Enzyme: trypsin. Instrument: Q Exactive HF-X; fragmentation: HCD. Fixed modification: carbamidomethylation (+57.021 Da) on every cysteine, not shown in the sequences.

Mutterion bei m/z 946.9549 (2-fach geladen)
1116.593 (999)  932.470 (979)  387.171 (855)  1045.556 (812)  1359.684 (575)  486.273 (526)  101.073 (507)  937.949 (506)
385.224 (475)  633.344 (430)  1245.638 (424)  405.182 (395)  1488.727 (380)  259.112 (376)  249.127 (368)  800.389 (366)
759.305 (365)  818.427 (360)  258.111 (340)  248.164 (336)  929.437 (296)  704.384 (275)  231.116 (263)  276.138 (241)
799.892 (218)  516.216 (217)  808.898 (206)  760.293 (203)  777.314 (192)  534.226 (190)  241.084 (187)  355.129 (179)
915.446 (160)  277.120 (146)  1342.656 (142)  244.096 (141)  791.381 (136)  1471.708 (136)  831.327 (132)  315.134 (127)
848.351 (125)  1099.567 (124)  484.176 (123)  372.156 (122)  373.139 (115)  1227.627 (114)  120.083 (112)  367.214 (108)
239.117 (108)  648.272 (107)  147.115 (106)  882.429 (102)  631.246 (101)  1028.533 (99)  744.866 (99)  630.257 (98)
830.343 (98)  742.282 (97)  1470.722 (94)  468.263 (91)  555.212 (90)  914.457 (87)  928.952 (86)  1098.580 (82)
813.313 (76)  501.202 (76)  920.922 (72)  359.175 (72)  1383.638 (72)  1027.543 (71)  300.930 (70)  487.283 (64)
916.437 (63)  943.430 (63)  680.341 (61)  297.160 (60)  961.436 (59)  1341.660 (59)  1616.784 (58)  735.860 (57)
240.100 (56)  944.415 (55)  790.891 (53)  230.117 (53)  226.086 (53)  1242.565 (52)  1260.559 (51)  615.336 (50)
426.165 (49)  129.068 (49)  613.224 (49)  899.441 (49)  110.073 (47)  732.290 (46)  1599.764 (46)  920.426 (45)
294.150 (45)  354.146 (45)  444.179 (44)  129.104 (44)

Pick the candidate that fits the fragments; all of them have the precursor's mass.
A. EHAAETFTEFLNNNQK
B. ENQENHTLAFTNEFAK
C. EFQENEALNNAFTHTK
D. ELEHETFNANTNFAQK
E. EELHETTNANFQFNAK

EFQENEALNNAFTHTK, labeled C. Matches (b and y ions) = 2 for A, 5 for B, 26 for C, 2 for D and 2 for E.

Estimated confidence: almost certain
Peaks accounted for:
147.12	y1
248.16	y2
385.22	y3
486.27	y4
633.34	y5
704.38	y6
818.43	y7
932.47	y8
1045.56	y9
1116.59	y10
1245.64	y11
1359.68	y12
680.34	y12^2
1488.73	y13
744.87	y13^2
1616.78	y14
808.90	y14^2
882.43	y15^2
277.12	b2
405.18	b3
534.23	b4
648.27	b5
777.31	b6
848.35	b7
961.44	b8
1260.56	b11
129.10	y1-H2O
367.21	y3-H2O
468.26	y4-H2O
615.34	y5-H2O
914.46	y8-H2O
915.45	y8-NH3
1027.54	y9-H2O
1028.53	y9-NH3
1098.58	y10-H2O
1099.57	y10-NH3
1227.63	y11-H2O
1341.66	y12-H2O
1342.66	y12-NH3
1470.72	y13-H2O
1471.71	y13-NH3
735.86	y13-H2O^2
1599.76	y14-NH3
799.89	y14-H2O^2
800.39	y14-NH3^2
259.11	b2-H2O
387.17	b3-H2O
516.22	b4-H2O
630.26	b5-H2O
631.25	b5-NH3
759.31	b6-H2O
760.29	b6-NH3
830.34	b7-H2O
831.33	b7-NH3
943.43	b8-H2O
944.42	b8-NH3
1242.57	b11-H2O
249.13	a2
937.95	precursor-H2O^2
226.09	internal EN-H2O
230.12	internal QE-CO
239.12	internal TH
240.10	internal QE-H2O
244.10	internal EN
258.11	internal QE
276.14	internal FQ
315.13	internal NEA
354.15	internal QEN-H2O
355.13	internal ENE-H2O
372.16	internal QEN
373.14	internal ENE
444.18	internal ENEA
501.20	internal QENE
101.07	imm. Q
110.07	imm. H
120.08	imm. F